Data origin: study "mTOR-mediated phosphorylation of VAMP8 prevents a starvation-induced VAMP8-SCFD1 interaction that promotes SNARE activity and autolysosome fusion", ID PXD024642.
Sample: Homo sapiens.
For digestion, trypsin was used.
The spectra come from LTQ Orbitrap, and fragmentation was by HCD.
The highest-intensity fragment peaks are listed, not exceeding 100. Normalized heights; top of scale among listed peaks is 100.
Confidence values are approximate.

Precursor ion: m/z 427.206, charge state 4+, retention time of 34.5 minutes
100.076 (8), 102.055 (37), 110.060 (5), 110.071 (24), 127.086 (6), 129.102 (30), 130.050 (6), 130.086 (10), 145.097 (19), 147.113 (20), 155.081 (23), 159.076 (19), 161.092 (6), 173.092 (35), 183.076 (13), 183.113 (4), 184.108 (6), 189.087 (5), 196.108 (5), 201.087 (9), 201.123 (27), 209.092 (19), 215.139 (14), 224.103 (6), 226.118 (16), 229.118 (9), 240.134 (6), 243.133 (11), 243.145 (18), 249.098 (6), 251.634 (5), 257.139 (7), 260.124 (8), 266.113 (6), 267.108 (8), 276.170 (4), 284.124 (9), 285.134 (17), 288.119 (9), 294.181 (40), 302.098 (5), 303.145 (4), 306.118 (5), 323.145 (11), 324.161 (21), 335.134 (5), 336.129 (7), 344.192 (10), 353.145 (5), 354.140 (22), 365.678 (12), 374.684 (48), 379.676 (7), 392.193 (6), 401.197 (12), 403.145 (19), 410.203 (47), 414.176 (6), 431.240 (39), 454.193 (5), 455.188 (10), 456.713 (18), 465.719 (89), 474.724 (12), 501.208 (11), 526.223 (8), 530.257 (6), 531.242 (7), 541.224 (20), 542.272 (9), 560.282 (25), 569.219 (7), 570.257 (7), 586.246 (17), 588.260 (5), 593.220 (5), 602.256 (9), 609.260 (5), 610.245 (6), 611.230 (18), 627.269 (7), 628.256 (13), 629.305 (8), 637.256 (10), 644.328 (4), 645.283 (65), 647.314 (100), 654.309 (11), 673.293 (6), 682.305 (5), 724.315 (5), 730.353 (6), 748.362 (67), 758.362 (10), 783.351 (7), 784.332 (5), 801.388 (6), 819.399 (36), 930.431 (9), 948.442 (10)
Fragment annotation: 102.06 = immonium E, 110.07 = immonium H, 129.10 = y1-18, 130.09 = y1-17, 145.10 = int AT-28, 147.11 = y1, 155.08 = int AT-18, 161.09 = int TS-28, 173.09 = int AT, 183.08 = int EA-18, 189.09 = int TS, 201.09 = int EA, 201.12 = int DL-28, 215.14 = int LE-28, 226.12 = b2-17, 229.12 = int DL, 243.13 = int LE, 243.15 = b2, 249.10 = int EH-18, 257.14 = int HF-28, 260.12 = int ATS, 267.11 = int EH, 276.17 = y2-18, 285.13 = int HF, 288.12 = int TE(+57.02), 294.18 = y2, 302.10 = int E(+57.02)D, 323.15 = b5^2, 324.16 = y5^2, 336.13 = int SEH-18, 344.19 = b3, 354.14 = int SEH, 365.68 = y6-18^2, 374.68 = y6^2, 401.20 = y7-18^2, 403.15 = int TE(+57.02)D, 410.20 = y7^2, 414.18 = int EHF, 431.24 = y3, 455.19 = int TSEH, 465.72 = y8-18^2, 474.72 = y8^2, 501.21 = int SEHF, 530.26 = b4, 531.24 = int KTE(+57.02)D, 542.27 = y4-18, 560.28 = y4, 627.27 = b5-18, 628.26 = b5-17, 629.31 = y5-18, 645.28 = b5, 647.31 = y5, 673.29 = y11-17^2, 730.35 = y6-18, 748.36 = y6, 758.36 = b6, 801.39 = y7-18, 819.40 = y7, 930.43 = y8-18, 948.44 = y8
Sequence: NKTE(+57.02)DLEATSEHFK
Assignment confidence: more likely than not
Alternative assignments: NKTED(+57.02)LEATSEHFK - less likely